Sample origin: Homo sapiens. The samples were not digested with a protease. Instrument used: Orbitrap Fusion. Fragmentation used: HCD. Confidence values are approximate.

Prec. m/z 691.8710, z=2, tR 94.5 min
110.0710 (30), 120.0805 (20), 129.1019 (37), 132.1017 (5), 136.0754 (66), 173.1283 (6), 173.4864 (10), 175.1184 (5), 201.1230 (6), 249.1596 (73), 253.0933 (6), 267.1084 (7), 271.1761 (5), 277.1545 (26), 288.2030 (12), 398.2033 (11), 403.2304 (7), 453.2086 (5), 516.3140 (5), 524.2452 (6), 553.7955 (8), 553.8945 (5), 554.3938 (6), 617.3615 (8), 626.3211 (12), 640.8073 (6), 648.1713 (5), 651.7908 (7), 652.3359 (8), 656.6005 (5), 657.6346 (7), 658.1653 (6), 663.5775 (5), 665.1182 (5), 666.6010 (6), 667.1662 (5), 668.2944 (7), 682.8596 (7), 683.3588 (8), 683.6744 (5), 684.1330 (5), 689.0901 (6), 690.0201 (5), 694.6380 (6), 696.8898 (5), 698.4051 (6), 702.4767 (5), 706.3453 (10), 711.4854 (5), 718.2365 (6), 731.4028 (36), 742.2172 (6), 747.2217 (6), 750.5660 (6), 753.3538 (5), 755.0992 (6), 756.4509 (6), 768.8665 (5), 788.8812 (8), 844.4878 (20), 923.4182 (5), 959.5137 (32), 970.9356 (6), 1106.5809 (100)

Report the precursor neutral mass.
1381.727 Da, found by subtracting 1.00728 from the m/z and multiplying the difference by 2.

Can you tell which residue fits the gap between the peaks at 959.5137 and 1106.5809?
Gap: 147.0672 | Match: phenylalanine (F) | Residue mass: 147.0684

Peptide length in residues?
Its length is 11 residues.

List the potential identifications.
{"YIFDINTIDRI": "near certain, 99%"}

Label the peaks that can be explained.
{"y9": 1106.5809, "a2": 249.1596, "immonium Y": 136.0754, "y6": 731.4028, "y8": 959.5137, "b2": 277.1545, "y7": 844.4878, "immonium F": 120.0805, "b10++": 626.3211, "y2": 288.2030, "y9++": 553.7955, "y5": 617.3615, "p-NH3++": 683.3588, "b5": 652.3359, "p-H2O++": 682.8596, "y3": 403.2304, "y1": 132.1017, "y4": 516.3140, "y2-NH3": 271.1761}

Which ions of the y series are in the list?
y1, y2, y3, y4, y5, y6, y7, y8 and y9.

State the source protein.
GRB2-associated-binding protein 1 (GAB1, Q13480), residues 83 to 93.

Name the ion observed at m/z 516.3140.
The m/z 516.3140 peak is y4, meaning the last 4 residues (IDRI), charge 1+.